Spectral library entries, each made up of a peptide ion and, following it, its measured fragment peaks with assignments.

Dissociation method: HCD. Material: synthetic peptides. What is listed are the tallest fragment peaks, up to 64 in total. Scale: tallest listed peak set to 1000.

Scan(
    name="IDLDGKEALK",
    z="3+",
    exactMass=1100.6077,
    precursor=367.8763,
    peak_mz=np.array([120.081,129.102,130.086,136.076,141.103,147.113,156.101,157.134,159.092,175.119,183.113,184.096,186.123,201.088,201.123,229.118,240.134,242.186,249.139,254.159,260.197,283.140,288.204,291.684,297.156,301.150,315.168,323.200,331.234,334.107,344.146,380.714,386.201,398.202,412.183,428.251,430.193,430.302,437.257,442.267,460.276,461.285,470.262,470.796,471.291,483.221,494.768,497.272,499.287,501.229,543.278,561.272,586.319,588.372,596.300,610.360,614.314,640.295,645.393,658.300,729.343,742.410,743.399,760.419]),
    i=np.array([26,379,204,23,42,286,33,41,25,23,108,18,54,27,1000,193,17,16,26,16,103,49,16,34,23,27,21,75,161,18,26,89,37,49,49,22,52,35,52,67,118,30,16,18,20,23,47,38,56,119,17,22,36,32,30,19,103,26,188,31,38,39,27,369]),
    label=["","y(1)-H2O","y(1)-NH3","","","y(1)","","","","","","","internal GK","internal EA","a(2)","b(2)","","y(2)-H2O","","","y(2)","","","","internal GKE-H2O","internal DGK","internal GKE","y(6)++","y(3)","","internal DLD","y(7)++","b(7)++","","","y(8)-H2O++","internal DGKE","","y(8)++","y(4)-H2O","y(4)","","","","","","y(9)++","","","","","","","y(5)","","","","","y(6)","","","y(7)-H2O","y(7)-NH3","y(7)"]
)
Match confidence: 99%

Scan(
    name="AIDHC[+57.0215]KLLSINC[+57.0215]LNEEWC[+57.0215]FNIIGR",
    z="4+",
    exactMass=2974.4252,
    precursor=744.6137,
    peak_mz=np.array([110.071,116.017,120.081,129.102,130.065,132.081,133.043,136.076,147.113,157.134,158.092,159.092,170.060,173.128,175.119,183.149,185.129,187.088,199.181,200.139,201.123,215.114,215.139,226.082,228.134,232.140,244.092,244.167,246.125,262.119,275.080,280.108,308.105,316.168,328.198,345.224,373.136,375.202,388.165,409.220,422.149,437.214,458.309,548.281,555.326,572.352,594.336,597.244,614.274,633.339,647.346,713.350,719.420,725.340,820.410,838.421,862.432,879.450,890.444,891.436,951.506,1038.551,1065.532,1151.621]),
    i=np.array([117,54,476,145,329,89,262,80,62,154,72,1000,61,101,249,91,56,79,64,115,89,95,62,75,115,316,107,74,77,175,163,99,80,61,96,388,62,87,131,64,148,94,214,93,74,459,79,131,65,63,73,87,616,107,89,120,55,475,95,85,137,58,224,54]),
    label=["imm. H","","imm. F","","","","imm. C(cam)","","","a(2)","y(1)-NH3","imm. W","","internal LS-CO","y(1)","","b(2)","","","internal IN-CO","internal LS","y(2)-NH3","","internal NE-H2O","internal IN","y(2)","internal NE","","","internal FN","internal NC[+57.0215]","","internal C[+57.0215]F","","y(3)-NH3","y(3)","internal NEE","internal FNI","internal INC[+57.0215]","a(4)","internal C[+57.0215]FN","b(4)","y(4)","","y(5)-NH3","y(5)","","b(5)","","b(11)++","","b(12)++","y(6)","b(6)","b(7)-H2O","b(7)","","y(7)","","b(15)++","b(8)","","y(8)","b(10)"]
)
Match confidence: 99%

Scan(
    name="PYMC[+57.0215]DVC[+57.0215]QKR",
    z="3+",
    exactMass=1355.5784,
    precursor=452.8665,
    peak_mz=np.array([110.071,112.087,116.016,120.081,126.055,129.102,130.087,133.043,136.076,143.118,147.113,149.074,158.092,175.119,216.135,219.113,233.129,261.123,267.116,276.065,292.079,295.110,296.155,303.214,312.179,345.690,356.212,365.734,375.134,392.163,403.206,404.737,407.105,409.187,409.248,414.245,431.273,443.233,443.757,474.213,474.706,483.218,501.313,548.738,552.193,574.276,591.304,602.363,627.296,630.269,667.220,690.371,711.416,730.456,776.430,788.374,790.365,805.400,807.396,808.473,948.409,965.429,967.425,1096.470]),
    i=np.array([139,53,58,125,91,714,160,269,505,55,221,160,56,605,57,419,849,400,475,167,146,123,154,192,149,303,188,56,66,150,81,1000,242,70,67,84,370,82,81,76,154,710,96,664,64,166,957,246,56,279,298,405,479,59,57,71,75,660,63,207,95,908,85,78]),
    label=["","imm. R-NH3","","","","","","imm. C(cam)","imm. Y","","","","y(1)-NH3","y(1)","","","a(2)","b(2)","internal YM-CO","internal C[+57.0215]D","internal MC[+57.0215]","internal YM","y(4)++","y(2)","","y(5)++","","","internal C[+57.0215]DV","b(3)","y(6)++","","internal MC[+57.0215]D","","","y(3)-NH3","y(3)","","","y(7)-H2O++","y(7)-NH3++","y(7)++","","y(8)++","b(4)","y(4)-NH3","y(4)","","","y(9)++","b(5)","y(5)","","","","y(6)-NH3","","y(6)","","","y(7)-NH3","y(7)","","y(8)"]
)
Match confidence: 99%

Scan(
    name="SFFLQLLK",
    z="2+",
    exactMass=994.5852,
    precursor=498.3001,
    peak_mz=np.array([120.081,129.102,130.086,147.113,162.091,207.113,233.165,235.108,242.150,260.197,261.159,267.149,295.145,337.155,355.234,373.281,381.250,382.176,389.218,454.784,483.329,484.314,489.296,501.339,502.294,503.306,587.394,614.424,616.389,736.403,761.492,908.561]),
    i=np.array([131,12,19,61,20,1000,24,281,16,37,19,20,13,16,28,50,64,62,52,23,16,24,12,96,47,12,12,241,11,10,862,15]),
    label=["imm. F","y(1)-H2O","y(1)-NH3","y(1)","","a(2)","internal FL-CO","b(2)","internal LQ","y(2)","internal FL","internal FF-CO","internal FF","","internal LQL","y(3)","y(6)++","b(3)","internal FLQ","y(7)++","y(4)-H2O","y(4)-NH3","p-H2O++","y(4)","","","","y(5)","","b(6)","y(6)","y(7)"]
)
Match confidence: 99%